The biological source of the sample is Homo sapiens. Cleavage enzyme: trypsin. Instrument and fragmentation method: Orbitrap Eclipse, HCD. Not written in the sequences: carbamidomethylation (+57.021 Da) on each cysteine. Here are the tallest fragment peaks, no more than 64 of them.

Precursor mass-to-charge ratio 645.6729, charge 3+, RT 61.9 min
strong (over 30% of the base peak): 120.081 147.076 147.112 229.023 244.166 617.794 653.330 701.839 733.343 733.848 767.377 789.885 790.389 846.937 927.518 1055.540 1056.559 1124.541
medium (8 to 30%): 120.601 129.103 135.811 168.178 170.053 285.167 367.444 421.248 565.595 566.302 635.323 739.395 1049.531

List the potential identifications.
RGAPPSSNIEDFHGLLPK
Chance of being right: 99%

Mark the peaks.
767.377 b8 | 733.848 b14²⁺ isotope | 733.343 b14²⁺ | 244.166 y2 | 790.389 b15²⁺ isotope | 653.330 b7 | 1124.541 b11 | 147.112 y1 | 1055.540 y9 | 789.885 b15²⁺ | 120.081 imm F | 285.167 b3 | 129.103 y1-H2O | 566.302 b6 | 635.323 b7-H2O

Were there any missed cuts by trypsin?
Missed after R1; count 1.